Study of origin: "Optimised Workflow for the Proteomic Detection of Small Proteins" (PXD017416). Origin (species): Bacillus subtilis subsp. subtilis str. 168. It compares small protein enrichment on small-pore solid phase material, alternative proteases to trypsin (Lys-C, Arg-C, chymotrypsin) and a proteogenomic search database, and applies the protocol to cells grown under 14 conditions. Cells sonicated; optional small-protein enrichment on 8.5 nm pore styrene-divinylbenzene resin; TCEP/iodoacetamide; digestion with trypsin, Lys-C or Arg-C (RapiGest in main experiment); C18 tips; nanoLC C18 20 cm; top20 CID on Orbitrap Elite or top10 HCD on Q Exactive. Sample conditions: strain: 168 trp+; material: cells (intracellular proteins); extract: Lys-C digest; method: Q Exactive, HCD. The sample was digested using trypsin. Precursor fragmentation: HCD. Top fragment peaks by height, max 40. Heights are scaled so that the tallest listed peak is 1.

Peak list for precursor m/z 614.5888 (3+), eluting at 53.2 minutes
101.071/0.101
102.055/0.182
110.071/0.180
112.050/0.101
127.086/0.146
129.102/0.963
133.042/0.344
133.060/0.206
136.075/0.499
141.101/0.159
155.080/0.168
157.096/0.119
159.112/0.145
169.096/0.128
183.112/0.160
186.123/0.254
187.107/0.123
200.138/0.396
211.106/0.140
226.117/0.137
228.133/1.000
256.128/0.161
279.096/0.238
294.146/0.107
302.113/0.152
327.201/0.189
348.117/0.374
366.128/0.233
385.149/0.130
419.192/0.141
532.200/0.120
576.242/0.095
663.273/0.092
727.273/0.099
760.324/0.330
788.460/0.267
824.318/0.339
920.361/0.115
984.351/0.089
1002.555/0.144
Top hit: LNVPGM(+15.99)TEC(+57.02)PSC(+57.02)GEM(+15.99)K (0.85); alternatively LNVP(+15.99)GMTEC(+57.02)PSC(+57.02)GEM(+15.99)K (0.05)
The site of the modification is ambiguous.
Mods: oxidation on M6, carbamidomethylation on C9, carbamidomethylation on C12 and oxidation on M15; Formula: C72H120N20O28S4; Monoisotopic mass: 1840.7464 Da; Share of listed intensity explained: 51%; Backbone bonds with an ion: 6 of 15; Source protein: Large ribosomal subunit protein bL32 (rpmF, O34687); Residues: 22-37; Protein's organism: Bacillus subtilis; Measured neutral mass: 1840.745 Da; Stretches of unproven order: L1-N2, P4-E8, S11-E14, M15-K16
Marked peaks, taking the likeliest candidate: [(102.055, "immonium E"), (129.102, "y1-H2O"), (133.042, "immonium C(cam)"), (200.138, "a2"), (211.106, "b2-NH3"), (228.133, "b2"), (294.146, "y2"), (302.113, "internal PGM(+15.99)"), (327.201, "b3"), (532.200, "internal PGM(+15.99)TE"), (576.242, "y5-CH4SO"), (663.273, "y6-CH4SO"), (727.273, "y6"), (760.324, "y7-CH4SO"), (824.318, "y7"), (984.351, "y8")]